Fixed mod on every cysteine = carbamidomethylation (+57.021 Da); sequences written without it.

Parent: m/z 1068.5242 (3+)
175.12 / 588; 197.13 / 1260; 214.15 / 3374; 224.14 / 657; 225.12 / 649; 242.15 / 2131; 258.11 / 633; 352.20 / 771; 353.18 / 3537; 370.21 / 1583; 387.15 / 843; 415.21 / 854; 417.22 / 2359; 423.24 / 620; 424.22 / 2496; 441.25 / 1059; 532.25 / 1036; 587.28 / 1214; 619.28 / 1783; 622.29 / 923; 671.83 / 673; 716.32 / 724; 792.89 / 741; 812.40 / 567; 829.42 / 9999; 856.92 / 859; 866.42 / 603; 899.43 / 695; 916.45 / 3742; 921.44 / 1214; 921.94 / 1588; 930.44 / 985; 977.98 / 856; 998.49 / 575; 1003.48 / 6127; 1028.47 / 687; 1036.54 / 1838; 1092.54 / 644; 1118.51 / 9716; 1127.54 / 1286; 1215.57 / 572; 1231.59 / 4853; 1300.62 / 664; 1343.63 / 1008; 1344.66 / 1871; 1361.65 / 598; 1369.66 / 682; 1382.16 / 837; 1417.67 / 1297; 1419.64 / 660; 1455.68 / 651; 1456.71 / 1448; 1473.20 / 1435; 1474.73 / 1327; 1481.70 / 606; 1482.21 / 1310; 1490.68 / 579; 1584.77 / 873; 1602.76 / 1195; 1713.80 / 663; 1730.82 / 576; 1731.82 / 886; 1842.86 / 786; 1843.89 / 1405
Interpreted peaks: y1 +R = 175.12, y3 +NQ = 417.22, y4 +D = 532.25, y5 +S = 619.28, y7 +PL = 829.42, y7++ = 415.21, y8 +S = 916.45, y9 +S = 1003.48, y10 +D = 1118.51, y11 +I = 1231.59, y12 +L = 1344.66, y14 +EE = 1602.76, y16 +LQ = 1843.89, y22++ = 1300.62, y23++ +Y = 1382.16, y24++ +A = 1417.67, y25++ +Q = 1481.70, b2 +QL = 242.15, b3 +Q = 370.21, b4 +A = 441.25, b15++ = 930.44, y7-NH3 = 812.40, y8-NH3 = 899.43, y25-NH3++ = 1473.20, b2-H2O = 224.14, b2-NH3 = 225.12, b3-H2O = 352.20, b3-NH3 = 353.18, b4-H2O = 423.24, b4-NH3 = 424.22, b5-NH3 = 587.28, b6-NH3 = 716.32, b10-H2O++ = 622.29, b11-NH3 = 1343.63, b11-H2O++ = 671.83, b12-NH3 = 1456.71, b13-NH3 = 1584.77, b13-NH3++ = 792.89, b14-NH3 = 1713.80, b14-H2O++ = 856.92, b15-NH3 = 1842.86, b15-H2O++ = 921.44, b15-NH3++ = 921.94, b16-H2O++ = 977.98, b18-NH3++ = 1092.54, a2 = 214.15, internal QE = 258.11, internal QEE = 387.15, y25++ 13C = 1482.21
Possible peptides: {"QLQAYEVEYHVLQEELIDSSPLSDNQR": "almost certain, 99%"}
Calculated mass: 3202.5419 Da; Precursor error: +2.8 ppm; Explained intensity: 87%; Cleavages seen: 16 of 26; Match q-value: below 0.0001; Species: Homo sapiens; Neutral mass: 3202.551 Da

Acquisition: Material from Homo sapiens was analysed. Sample conditions: strain: U2OS; material: cells; genotype: overexpression of TMEM55B-GFP; extract: GFP immunoprecipitation, gel bands. Digest: trypsin. These are HCD spectra acquired on Orbitrap Fusion Lumos.